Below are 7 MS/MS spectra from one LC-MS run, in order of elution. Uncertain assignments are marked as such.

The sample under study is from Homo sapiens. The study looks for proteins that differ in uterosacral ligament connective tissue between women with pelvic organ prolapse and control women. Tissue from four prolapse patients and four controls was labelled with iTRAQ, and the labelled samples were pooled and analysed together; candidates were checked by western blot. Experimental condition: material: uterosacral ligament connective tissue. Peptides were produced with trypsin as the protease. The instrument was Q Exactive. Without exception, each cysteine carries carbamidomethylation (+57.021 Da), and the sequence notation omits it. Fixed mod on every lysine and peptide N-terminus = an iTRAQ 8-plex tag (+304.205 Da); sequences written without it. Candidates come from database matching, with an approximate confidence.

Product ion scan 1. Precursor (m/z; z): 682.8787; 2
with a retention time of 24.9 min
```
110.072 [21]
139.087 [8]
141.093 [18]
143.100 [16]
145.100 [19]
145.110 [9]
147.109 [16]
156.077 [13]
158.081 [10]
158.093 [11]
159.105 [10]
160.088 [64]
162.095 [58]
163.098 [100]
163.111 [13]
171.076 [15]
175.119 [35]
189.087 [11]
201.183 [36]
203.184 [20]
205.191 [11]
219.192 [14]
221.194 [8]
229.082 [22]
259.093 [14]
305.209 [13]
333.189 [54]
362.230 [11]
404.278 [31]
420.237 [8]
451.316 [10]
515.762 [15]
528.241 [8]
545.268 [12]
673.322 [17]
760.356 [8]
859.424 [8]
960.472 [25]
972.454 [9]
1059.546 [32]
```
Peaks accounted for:
  333.189 y3+
  175.119 y1+
  404.278 b1+
  960.472 y9+
  545.268 y5+
  158.093 y1-NH3+
  528.241 y5-NH3+
  760.356 y7+
  859.424 y8+
ID: VTVTNPDTGR at M+1
Confidence: confident
Close rivals: -
PTMs: only the fixed ones
Elemental formula: C50[13C]7H98N17[15N]O20
Theoretical neutral mass: 1362.7410 Da

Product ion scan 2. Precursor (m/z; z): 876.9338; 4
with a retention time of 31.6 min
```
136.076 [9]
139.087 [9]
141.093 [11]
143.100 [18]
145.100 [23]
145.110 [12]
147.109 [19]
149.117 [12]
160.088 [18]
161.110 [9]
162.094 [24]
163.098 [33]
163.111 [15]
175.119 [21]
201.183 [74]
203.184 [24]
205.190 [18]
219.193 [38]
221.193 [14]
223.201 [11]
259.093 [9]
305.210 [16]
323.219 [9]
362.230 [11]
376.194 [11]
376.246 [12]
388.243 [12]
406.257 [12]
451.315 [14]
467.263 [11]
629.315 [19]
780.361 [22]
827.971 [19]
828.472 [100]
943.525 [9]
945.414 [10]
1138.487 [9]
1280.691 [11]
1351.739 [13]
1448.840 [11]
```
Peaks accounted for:
  780.361 y6+
  175.119 y1+
  305.210 whole tag
  406.257 b1+
  376.194 y3+
  945.414 b5+
  136.076 imm(Y)
  1138.487 y9+
ID: TYCSEPEKVDKDNEDFQESNR at M+2
Confidence: probable
Close rivals: -
PTMs: only the fixed ones
Elemental formula: C127[13C]21H232N39[15N]3O53S
Theoretical neutral mass: 3501.7086 Da

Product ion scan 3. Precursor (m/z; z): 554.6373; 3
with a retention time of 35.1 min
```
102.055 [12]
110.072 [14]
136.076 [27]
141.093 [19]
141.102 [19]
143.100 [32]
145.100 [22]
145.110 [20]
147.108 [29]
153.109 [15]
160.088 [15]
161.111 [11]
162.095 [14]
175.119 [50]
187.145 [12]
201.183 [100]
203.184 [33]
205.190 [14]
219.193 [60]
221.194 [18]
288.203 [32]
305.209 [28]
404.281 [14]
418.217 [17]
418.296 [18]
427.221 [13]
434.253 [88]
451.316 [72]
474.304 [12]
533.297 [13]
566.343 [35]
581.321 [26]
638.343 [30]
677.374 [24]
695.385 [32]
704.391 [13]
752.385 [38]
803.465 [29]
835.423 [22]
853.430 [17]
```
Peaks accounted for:
  434.253 b1+
  451.316 y1+
  752.385 b4+
  566.343 y2+
  695.385 y3+
  638.343 b3+
  305.209 whole tag
  581.321 b2+
  677.374 y3-H2O+
  835.423 b5-H2O+
  853.430 b5+
  102.055 imm(E)
ID: EFGNTLEDK at M+1
Confidence: confident
Close rivals: -
PTMs: only the fixed ones
Elemental formula: C59[13C]14H117N17[15N]2O24
Theoretical neutral mass: 1659.8929 Da

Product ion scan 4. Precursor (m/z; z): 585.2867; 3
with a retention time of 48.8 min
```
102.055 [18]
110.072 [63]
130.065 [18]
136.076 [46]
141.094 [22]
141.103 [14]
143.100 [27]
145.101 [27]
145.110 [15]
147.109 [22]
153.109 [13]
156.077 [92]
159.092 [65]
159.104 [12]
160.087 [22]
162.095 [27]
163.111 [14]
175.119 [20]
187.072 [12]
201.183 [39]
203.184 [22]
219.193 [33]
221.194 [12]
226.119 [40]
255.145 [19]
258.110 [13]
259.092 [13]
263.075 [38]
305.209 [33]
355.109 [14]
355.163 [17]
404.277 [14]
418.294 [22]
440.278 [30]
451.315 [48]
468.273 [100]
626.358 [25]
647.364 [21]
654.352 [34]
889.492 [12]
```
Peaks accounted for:
  468.273 b1+
  156.077 y1+
  159.092 imm(W)
  110.072 imm(H)
  136.076 imm(Y)
  226.119 int PQ
  654.352 b2+
  440.278 a1+
  626.358 a2+
  255.145 y2+
  102.055 imm(E)
  355.163 int PQE
  258.110 int QE
  187.072 int GE
ID: YWPQEAGEYAVH
Confidence: unlikely
Close rivals: -

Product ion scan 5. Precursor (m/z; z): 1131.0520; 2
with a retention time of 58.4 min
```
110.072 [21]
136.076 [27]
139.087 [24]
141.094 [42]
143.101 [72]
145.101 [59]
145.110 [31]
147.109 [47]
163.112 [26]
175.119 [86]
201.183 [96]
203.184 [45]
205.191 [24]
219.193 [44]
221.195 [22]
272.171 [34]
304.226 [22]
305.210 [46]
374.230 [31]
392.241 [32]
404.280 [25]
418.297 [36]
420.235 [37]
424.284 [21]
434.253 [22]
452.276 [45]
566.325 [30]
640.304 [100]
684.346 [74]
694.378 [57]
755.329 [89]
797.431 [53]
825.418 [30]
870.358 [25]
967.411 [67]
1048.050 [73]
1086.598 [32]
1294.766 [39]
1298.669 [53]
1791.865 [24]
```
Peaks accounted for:
  640.304 y5+
  755.329 y6+
  175.119 y1+
  967.411 y8+
  694.378 b3+
  797.431 a4+
  305.210 whole tag
  452.276 b1+
  825.418 b4+
  566.325 b2+
  136.076 imm(Y)
  870.358 y7+
  424.284 a1+
ID: FNQMLNQIPN(deam)DYQSSR at M+1
Confidence: likely
Close rivals: -

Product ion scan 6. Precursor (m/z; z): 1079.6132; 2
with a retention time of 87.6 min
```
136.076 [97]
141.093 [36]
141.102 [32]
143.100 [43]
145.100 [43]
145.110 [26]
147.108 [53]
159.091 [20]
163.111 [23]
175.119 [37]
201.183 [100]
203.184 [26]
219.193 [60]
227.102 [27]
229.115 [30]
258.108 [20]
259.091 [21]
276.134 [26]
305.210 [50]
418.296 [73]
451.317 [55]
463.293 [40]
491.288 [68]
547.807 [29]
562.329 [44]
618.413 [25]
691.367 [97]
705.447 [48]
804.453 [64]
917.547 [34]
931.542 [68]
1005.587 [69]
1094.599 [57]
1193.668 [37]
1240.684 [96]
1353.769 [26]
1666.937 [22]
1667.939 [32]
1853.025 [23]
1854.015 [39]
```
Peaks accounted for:
  691.367 b3+
  1240.684 y10+
  491.288 b1+
  804.453 b4+
  305.210 whole tag
  562.329 b2+
  463.293 a1+
  175.119 y1+
  917.547 b5+
  1667.939 y14+ 13C
  1353.769 y11+
  1666.937 y14+
  159.091 imm(W)
ID: WAELLPLLQQCQVVR at M+1
Confidence: probable
Close rivals: -
PTMs: only the fixed ones
Elemental formula: C91[13C]7H161N26[15N]O25S
Theoretical neutral mass: 2156.2083 Da

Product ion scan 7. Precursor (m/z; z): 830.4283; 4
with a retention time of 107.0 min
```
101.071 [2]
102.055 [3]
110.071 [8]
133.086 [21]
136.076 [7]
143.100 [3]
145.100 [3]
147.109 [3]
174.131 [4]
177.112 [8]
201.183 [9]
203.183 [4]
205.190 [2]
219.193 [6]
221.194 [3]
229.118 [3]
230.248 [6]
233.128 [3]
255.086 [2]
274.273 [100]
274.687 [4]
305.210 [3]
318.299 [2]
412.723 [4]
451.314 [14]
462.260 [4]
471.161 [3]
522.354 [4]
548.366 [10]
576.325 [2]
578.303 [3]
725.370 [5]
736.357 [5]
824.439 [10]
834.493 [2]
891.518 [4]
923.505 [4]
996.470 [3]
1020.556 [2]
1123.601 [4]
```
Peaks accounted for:
  451.314 y1+
  548.366 y2+
  110.071 imm(H)
  136.076 imm(Y)
  736.357 b4+
  274.687 y2++
  305.210 whole tag
  102.055 imm(E)
  996.470 b6+
  834.493 y5+
  576.325 b3+
  101.071 imm(Q)
ID: GVDCPYLATYVDWHFLLESQAPK at M+1
Confidence: probable
Close rivals: -
PTMs: only the fixed ones
Elemental formula: C140[13C]14H229N35[15N]2O42S
Theoretical neutral mass: 3316.7052 Da